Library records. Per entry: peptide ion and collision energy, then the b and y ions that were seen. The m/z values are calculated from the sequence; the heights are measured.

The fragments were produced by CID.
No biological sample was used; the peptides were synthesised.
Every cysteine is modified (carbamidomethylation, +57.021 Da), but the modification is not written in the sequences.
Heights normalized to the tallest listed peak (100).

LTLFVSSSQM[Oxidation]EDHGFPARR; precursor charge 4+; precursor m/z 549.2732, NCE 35
166.114 ... 1% <y2²⁺>
167.108 ... 1% <y4³⁺>
175.119 ... 1% <y1>
215.139 ... 5% <b2>
216.131 ... 1% <y5³⁺>
235.138 ... 2% <y6³⁺>
250.159 ... 1% <y4²⁺>
280.824 ... 1% <y7³⁺>
319.167 ... 1% <y8³⁺>
328.223 ... 1% <b3>
331.220 ... 1% <y2>
352.204 ... 1% <y6²⁺>
362.181 ... 2% <y9³⁺>
402.257 ... 2% <y3>
411.193 ... 2% <y10³⁺>
420.733 ... 5% <y7²⁺>
453.879 ... 1% <y11³⁺>
475.292 ... 8% <b4>
478.246 ... 4% <y8²⁺>
482.890 ... 4% <y12³⁺>
511.900 ... 10% <y13³⁺>
540.911 ... 56% <y14³⁺>
573.934 ... 33% <y15³⁺>
574.360 ... 33% <b5>
616.285 ... 4% <y10²⁺>
622.957 ... 19% <y16³⁺>
646.378 ... 2% <y5>
661.392 ... 100% <b6>
673.991 ... 3% <b18³⁺>
680.315 ... 5% <y11²⁺>
694.334 ... 16% <y18³⁺>
703.400 ... 3% <y6>
746.343 ... 2% <b13²⁺>
748.424 ... 1% <b7>
774.854 ... 8% <b14²⁺>
810.863 ... 11% <y14²⁺>
835.456 ... 1% <b8>
840.459 ... 1% <y7>
848.388 ... 1% <b15²⁺>
896.914 ... 1% <b16²⁺>
932.433 ... 1% <b17²⁺>
933.931 ... 2% <y16²⁺>
955.486 ... 1% <y8>
963.515 ... 1% <b9>
1010.483 ... 1% <b18²⁺>
1040.997 ... 1% <y18²⁺>
1110.550 ... 1% <b10>
1354.620 ... 1% <b12>

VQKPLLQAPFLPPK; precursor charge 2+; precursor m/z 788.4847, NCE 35
228.134 ... 3% <b2>
244.166 ... 2% <y2>
341.218 ... 23% <y3>
356.229 ... 3% <b3>
385.234 ... 1% <y7²⁺>
404.258 ... 1% <b7²⁺>
439.777 ... 1% <b8²⁺>
449.263 ... 1% <y8²⁺>
453.282 ... 1% <b4>
454.302 ... 1% <y4>
488.303 ... 1% <b9²⁺>
562.347 ... 1% <y10²⁺>
566.366 ... 2% <b5>
601.371 ... 1% <y5>
610.874 ... 4% <y11²⁺>
618.379 ... 1% <b11²⁺>
666.906 ... 2% <b12²⁺>
674.921 ... 64% <y12²⁺>
679.450 ... 8% <b6>
698.424 ... 9% <y6>
715.432 ... 1% <b13²⁺>
738.951 ... 3% <y13²⁺>
769.461 ... 13% <y7>
807.509 ... 5% <b7>
878.546 ... 7% <b8>
897.519 ... 14% <y8>
975.599 ... 1% <b9>
1010.603 ... 8% <y9>
1122.667 ... 2% <b10>
1123.687 ... 3% <y10>
1220.740 ... 100% <y11>
1235.751 ... 32% <b11>
1332.804 ... 1% <b12>
1348.835 ... 8% <y12>
1429.857 ... 1% <b13>

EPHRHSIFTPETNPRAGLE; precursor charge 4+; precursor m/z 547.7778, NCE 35
174.092 ... 1% <b4³⁺>
227.103 ... 1% <b2>
261.145 ... 3% <y2>
273.156 ... 1% <y5²⁺>
286.484 ... 1% <b7³⁺>
318.166 ... 1% <y3>
321.682 ... 37% <y6²⁺>
329.164 ... 1% <b5²⁺>
335.507 ... 1% <b8³⁺>
369.189 ... 1% <b9³⁺>
378.704 ... 10% <y7²⁺>
389.203 ... 7% <y4>
401.540 ... 2% <b10³⁺>
444.555 ... 13% <b11³⁺>
478.237 ... 1% <b12³⁺>
493.749 ... 2% <y9²⁺>
502.757 ... 5% <b8²⁺>
520.263 ... 2% <b4>
542.275 ... 1% <y10²⁺>
545.304 ... 1% <y5>
592.799 ... 1% <y11²⁺>
600.636 ... 9% <b15³⁺>
624.315 ... 17% <b16³⁺>
642.357 ... 100% <y6>
643.322 ... 57% <b17³⁺>
654.670 ... 2% <y17³⁺>
657.322 ... 20% <b5>
666.328 ... 42% <b11²⁺>
666.333 ... 42% <y12²⁺>
687.020 ... 2% <y18³⁺>
716.852 ... 17% <b12²⁺>
722.875 ... 1% <y13²⁺>
744.354 ... 1% <b6>
756.400 ... 26% <y7>
773.873 ... 20% <b13²⁺>
822.400 ... 1% <b14²⁺>
857.438 ... 5% <b7>
857.448 ... 5% <y8>
900.450 ... 1% <b15²⁺>
964.480 ... 1% <b17²⁺>
981.501 ... 1% <y17²⁺>
986.490 ... 1% <y9>
1004.506 ... 1% <b8>
1021.022 ... 1% <b18²⁺>
1105.554 ... 1% <b9>
1184.591 ... 1% <y11>

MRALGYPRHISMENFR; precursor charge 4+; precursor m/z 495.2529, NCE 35
161.597 ... 1% <y2²⁺>
175.119 ... 4% <y1>
180.097 ... 1% <b3²⁺>
218.619 ... 1% <y3²⁺>
265.149 ... 1% <b5²⁺>
283.140 ... 1% <y4²⁺>
288.149 ... 1% <b2>
322.187 ... 6% <y2>
345.168 ... 1% <y8³⁺>
346.681 ... 2% <b6²⁺>
348.660 ... 10% <y5²⁺>
359.186 ... 1% <b3>
361.527 ... 6% <b9³⁺>
392.176 ... 5% <y6²⁺>
395.207 ... 1% <b7²⁺>
397.201 ... 1% <y9³⁺>
399.222 ... 8% <b10³⁺>
428.233 ... 100% <b11³⁺>
429.552 ... 12% <y10³⁺>
436.230 ... 24% <y3>
471.913 ... 7% <b12³⁺>
472.270 ... 10% <b4>
473.258 ... 10% <b8²⁺>
514.927 ... 11% <b13³⁺>
517.248 ... 1% <y8²⁺>
529.292 ... 10% <b5>
540.609 ... 1% <y13³⁺>
541.787 ... 97% <b9²⁺>
552.941 ... 5% <b14³⁺>
564.288 ... 3% <y14³⁺>
565.273 ... 37% <y4>
595.298 ... 2% <y9²⁺>
598.329 ... 28% <b10²⁺>
601.964 ... 3% <b15³⁺>
616.321 ... 3% <y15³⁺>
641.846 ... 36% <b11²⁺>
643.825 ... 43% <y10²⁺>
692.355 ... 10% <b6>
696.313 ... 39% <y5>
707.366 ... 12% <b12²⁺>
725.356 ... 1% <y11²⁺>
753.867 ... 1% <y12²⁺>
771.887 ... 2% <b13²⁺>
783.345 ... 17% <y6>
789.408 ... 1% <b7>
810.409 ... 1% <y13²⁺>
828.909 ... 1% <b14²⁺>
896.429 ... 1% <y7>
902.443 ... 1% <b15²⁺>
945.509 ... 1% <b8>
1033.488 ... 1% <y8>

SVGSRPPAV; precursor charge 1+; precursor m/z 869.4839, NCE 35
244.129 ... 1% <b3>
286.176 ... 5% <y3>
331.161 ... 2% <b4>
383.229 ... 59% <y4>
487.262 ... 100% <b5>
539.330 ... 3% <y5>
584.315 ... 2% <b6>
626.362 ... 2% <y6>
681.368 ... 1% <b7>
683.383 ... 2% <y7>
752.405 ... 11% <b8>
782.452 ... 1% <y8>

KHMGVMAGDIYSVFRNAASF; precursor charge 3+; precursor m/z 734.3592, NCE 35
253.118 ... 10% <y2>
266.161 ... 3% <b2>
277.149 ... 1% <b5²⁺>
324.155 ... 3% <y3>
333.172 ... 1% <y6²⁺>
378.188 ... 1% <b7²⁺>
395.193 ... 1% <y4>
397.202 ... 1% <b3>
454.223 ... 1% <b4>
456.240 ... 2% <y8²⁺>
464.212 ... 2% <b9²⁺>
509.235 ... 6% <y5>
520.754 ... 9% <b10²⁺>
553.292 ... 2% <b5>
581.288 ... 7% <y10²⁺>
602.286 ... 17% <b11²⁺>
637.830 ... 4% <y11²⁺>
645.802 ... 8% <b12²⁺>
665.337 ... 7% <y6>
684.332 ... 2% <b6>
695.336 ... 23% <b13²⁺>
695.344 ... 23% <y12²⁺>
755.369 ... 2% <b7>
759.373 ... 1% <y14²⁺>
768.871 ... 11% <b14²⁺>
812.391 ... 14% <b8>
812.405 ... 14% <y7>
846.921 ... 15% <b15²⁺>
874.427 ... 1% <y16²⁺>
903.943 ... 5% <b16²⁺>
911.473 ... 5% <y8>
927.418 ... 3% <b9>
939.461 ... 39% <b17²⁺>
968.458 ... 2% <y18²⁺>
974.980 ... 100% <b18²⁺>
998.505 ... 4% <y9>
1018.496 ... 38% <b19²⁺>
1036.988 ... 2% <y19²⁺>
1040.502 ... 2% <b10>
1161.569 ... 2% <y10>
1203.565 ... 2% <b11>
1274.653 ... 1% <y11>
1290.597 ... 1% <b12>
1389.665 ... 1% <b13>
1389.680 ... 1% <y12>

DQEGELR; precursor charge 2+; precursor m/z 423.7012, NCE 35
175.119 ... 12% <y1>
244.093 ... 46% <b2>
288.203 ... 13% <y2>
366.188 ... 8% <y6²⁺>
373.135 ... 28% <b3>
417.246 ... 52% <y3>
430.157 ... 2% <b4>
474.267 ... 52% <y4>
559.199 ... 5% <b5>
603.310 ... 100% <y5>
672.284 ... 5% <b6>
731.368 ... 1% <y6>

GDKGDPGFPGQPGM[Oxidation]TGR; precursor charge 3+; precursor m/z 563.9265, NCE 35
167.098 ... 1% <y3²⁺>
173.056 ... 1% <b2>
175.119 ... 1% <y1>
179.590 ... 1% <b4²⁺>
232.140 ... 1% <y2>
237.103 ... 1% <b5²⁺>
240.615 ... 1% <y4²⁺>
269.126 ... 1% <y5²⁺>
285.630 ... 2% <b6²⁺>
301.151 ... 1% <b3>
314.140 ... 1% <b7²⁺>
317.652 ... 19% <y6²⁺>
333.188 ... 1% <y3>
358.172 ... 1% <b4>
381.682 ... 1% <y7²⁺>
387.674 ... 6% <b8²⁺>
410.193 ... 1% <y8²⁺>
436.201 ... 4% <b9²⁺>
458.719 ... 100% <y9²⁺>
464.712 ... 3% <b10²⁺>
473.199 ... 11% <b5>
480.223 ... 1% <y4>
528.741 ... 52% <b11²⁺>
532.253 ... 3% <y10²⁺>
537.245 ... 2% <y5>
570.252 ... 1% <b6>
577.267 ... 1% <b12²⁺>
605.778 ... 1% <b13²⁺>
609.290 ... 11% <y12²⁺>
627.273 ... 2% <b7>
634.298 ... 47% <y6>
666.804 ... 1% <y13²⁺>
679.296 ... 1% <b14²⁺>
695.314 ... 1% <y14²⁺>
729.820 ... 1% <b15²⁺>
758.330 ... 1% <b16²⁺>
759.362 ... 1% <y15²⁺>
762.356 ... 2% <y7>
774.342 ... 45% <b8>
816.875 ... 1% <y16²⁺>
819.378 ... 2% <y8>
871.394 ... 1% <b9>
916.431 ... 5% <y9>
928.416 ... 1% <b10>
1056.474 ... 6% <b11>
1063.499 ... 1% <y10>
1120.520 ... 1% <y11>

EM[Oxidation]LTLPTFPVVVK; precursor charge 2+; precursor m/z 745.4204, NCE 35
246.181 ... 1% <y2>
277.085 ... 2% <b2>
345.250 ... 1% <y3>
390.169 ... 2% <b3>
395.247 ... 1% <y7²⁺>
443.773 ... 1% <y8²⁺>
444.318 ... 1% <y4>
491.217 ... 2% <b4>
500.315 ... 1% <y9²⁺>
541.371 ... 7% <y5>
604.301 ... 10% <b5>
607.381 ... 1% <y11²⁺>
680.899 ... 1% <y12²⁺>
688.439 ... 2% <y6>
701.354 ... 1% <b6>
789.487 ... 1% <y7>
802.401 ... 1% <b7>
886.540 ... 100% <y8>
949.470 ... 1% <b8>
999.624 ... 12% <y9>
1046.523 ... 1% <b9>
1100.671 ... 7% <y10>
1145.591 ... 1% <b10>
1213.755 ... 4% <y11>
1244.660 ... 1% <b11>
1343.728 ... 1% <b12>

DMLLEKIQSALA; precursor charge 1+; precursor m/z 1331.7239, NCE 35
473.243 ... 3% <b4>
489.267 ... 1% <y5>
602.285 ... 10% <b5>
602.351 ... 10% <y6>
730.380 ... 17% <b6>
730.446 ... 17% <y7>
843.464 ... 55% <b7>
859.488 ... 4% <y8>
971.523 ... 30% <b8>
972.572 ... 4% <y9>
1058.555 ... 17% <b9>
1085.656 ... 3% <y10>
1129.592 ... 52% <b10>
1216.697 ... 14% <y11>
1242.676 ... 100% <b11>

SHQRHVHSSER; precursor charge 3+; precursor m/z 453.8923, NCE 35
175.119 ... 23% <y1>
225.098 ... 18% <b2>
304.162 ... 7% <y2>
308.146 ... 24% <y5²⁺>
323.662 ... 17% <b5²⁺>
353.157 ... 14% <b3>
357.680 ... 89% <y6²⁺>
373.196 ... 65% <b6²⁺>
391.194 ... 10% <y3>
426.210 ... 10% <y7²⁺>
441.726 ... 91% <b7²⁺>
478.226 ... 38% <y4>
485.242 ... 16% <b8²⁺>
504.260 ... 28% <y8²⁺>
509.258 ... 2% <b4>
568.289 ... 100% <y9²⁺>
593.279 ... 50% <b10²⁺>
615.284 ... 34% <y5>
646.317 ... 21% <b5>
745.385 ... 14% <b6>

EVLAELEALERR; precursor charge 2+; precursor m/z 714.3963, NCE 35
229.118 ... 8% <b2>
331.220 ... 77% <y2>
342.202 ... 8% <b3>
387.217 ... 1% <y6²⁺>
413.239 ... 5% <b4>
443.759 ... 58% <y7²⁺>
460.263 ... 4% <y3>
508.280 ... 6% <y8²⁺>
542.282 ... 17% <b5>
543.799 ... 15% <y9²⁺>
573.347 ... 4% <y4>
600.341 ... 30% <y10²⁺>
627.340 ... 46% <b11²⁺>
644.384 ... 76% <y5>
649.875 ... 100% <y11²⁺>
655.366 ... 15% <b6>
773.426 ... 7% <y6>
784.409 ... 19% <b7>
855.446 ... 25% <b8>
886.510 ... 12% <y7>
968.530 ... 20% <b9>
1015.553 ... 4% <y8>
1086.590 ... 4% <y9>
1097.573 ... 25% <b10>
1199.674 ... 6% <y10>
1253.674 ... 52% <b11>
1298.743 ... 1% <y11>

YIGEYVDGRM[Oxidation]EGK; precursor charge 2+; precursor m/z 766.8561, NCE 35
277.155 ... 11% <b2>
333.177 ... 3% <y3>
334.176 ... 7% <b3>
347.171 ... 2% <y6²⁺>
454.219 ... 2% <y8²⁺>
463.219 ... 14% <b4>
480.212 ... 5% <y4>
527.254 ... 1% <b9²⁺>
535.750 ... 10% <y9²⁺>
600.272 ... 8% <y10²⁺>
600.771 ... 8% <b10²⁺>
626.282 ... 9% <b5>
636.313 ... 4% <y5>
665.293 ... 2% <b11²⁺>
685.324 ... 19% <y12²⁺>
693.335 ... 100% <y6>
725.350 ... 24% <b6>
808.362 ... 45% <y7>
840.377 ... 41% <b7>
897.399 ... 1% <b8>
907.430 ... 36% <y8>
1053.500 ... 21% <b9>
1070.494 ... 46% <y9>
1199.536 ... 3% <y10>
1200.535 ... 6% <b10>
1256.558 ... 36% <y11>
1329.578 ... 25% <b11>
1369.642 ... 1% <y12>
1386.599 ... 7% <b12>